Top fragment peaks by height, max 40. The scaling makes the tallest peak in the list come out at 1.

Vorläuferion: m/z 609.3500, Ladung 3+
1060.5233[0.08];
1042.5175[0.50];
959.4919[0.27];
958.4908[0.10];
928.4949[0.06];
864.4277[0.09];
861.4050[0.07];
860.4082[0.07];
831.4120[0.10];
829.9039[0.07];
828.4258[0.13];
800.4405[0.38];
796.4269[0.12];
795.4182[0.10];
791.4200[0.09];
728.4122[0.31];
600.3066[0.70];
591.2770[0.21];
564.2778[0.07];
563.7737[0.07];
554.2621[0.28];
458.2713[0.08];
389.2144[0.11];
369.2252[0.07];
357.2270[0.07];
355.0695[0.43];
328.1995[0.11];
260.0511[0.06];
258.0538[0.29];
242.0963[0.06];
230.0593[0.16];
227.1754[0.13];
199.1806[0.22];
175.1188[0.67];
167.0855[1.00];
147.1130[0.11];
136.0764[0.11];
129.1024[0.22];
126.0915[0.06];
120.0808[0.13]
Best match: LLGSPESTKLQTLPVSR
Match probability: 0.90
Other contenders: none close
Modified residues: none | Elemental formula: C80H140N22O26 | Mass error: -1.5 ppm | Cleavages seen: 4 of 16 | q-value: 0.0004 | Source protein: Man(5)GlcNAc(2)-PP-dolichol translocation protein RFT1 (RFT1, Q96AA3) | Position in protein: 204-220 | Precursor neutral mass: 1825.028 Da | Residues whose order the peaks leave open: G3-S4, P5-L13, P14-S16
Explained peaks: 175.1188 -> y1 | 458.2713 -> y4 | 728.4122 -> y13^2 | 800.4405 -> y15^2 | 227.1754 -> b2 | 199.1806 -> a2

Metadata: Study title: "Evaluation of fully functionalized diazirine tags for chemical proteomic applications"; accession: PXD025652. Derived from Homo sapiens. Digested with trypsin. Instrument: Orbitrap Fusion Lumos; fragmentation: HCD.